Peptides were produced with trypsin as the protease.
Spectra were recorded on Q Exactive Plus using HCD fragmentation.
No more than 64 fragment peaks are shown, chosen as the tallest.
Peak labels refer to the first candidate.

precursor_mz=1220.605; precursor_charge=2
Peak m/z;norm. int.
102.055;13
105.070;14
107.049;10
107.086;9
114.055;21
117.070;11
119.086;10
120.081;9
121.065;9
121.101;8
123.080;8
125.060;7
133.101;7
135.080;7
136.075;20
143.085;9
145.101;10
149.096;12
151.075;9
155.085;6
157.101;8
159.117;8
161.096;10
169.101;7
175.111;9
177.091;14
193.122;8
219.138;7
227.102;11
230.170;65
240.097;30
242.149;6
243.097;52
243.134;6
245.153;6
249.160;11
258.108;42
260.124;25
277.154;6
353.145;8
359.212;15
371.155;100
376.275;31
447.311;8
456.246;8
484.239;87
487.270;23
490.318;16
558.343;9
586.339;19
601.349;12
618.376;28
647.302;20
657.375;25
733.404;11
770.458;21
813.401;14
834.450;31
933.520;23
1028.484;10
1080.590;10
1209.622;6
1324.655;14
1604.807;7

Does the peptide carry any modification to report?
Yes, it is modified: acetylation on the N-terminus and a TMT 6/10/11-plex tag on K18.

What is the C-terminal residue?
K (lysine).

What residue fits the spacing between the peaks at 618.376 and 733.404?
That is a gap of 115.028, so it matches aspartate (D) (residue mass 115.027).

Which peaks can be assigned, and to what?
- y1, 376.275
- y2, 490.318
- y3, 618.376
- y4, 733.404
- y5, 834.450
- y6, 933.520
- y7, 1080.590
- y8, 1209.622
- y9, 1324.655
- b1, 114.055
- b2, 243.097
- b3, 371.155
- b4, 484.239
- b5, 647.302
- y3-NH3, 601.349
- b3-H2O, 353.145
- a4, 456.246
- internal EQ-H2O, 240.097
- internal QL, 242.149
- internal LE, 243.134
- internal LY-CO, 249.160
- internal EQ, 258.108
- internal LY, 277.154
- imm(E), 102.055
- imm(F), 120.081
- imm(Y), 136.075
- tag ion, 230.170

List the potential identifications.
  [+42.0106]-AEQLYLENIDEFVTDQNK[+229.1629] (very strong, 99%)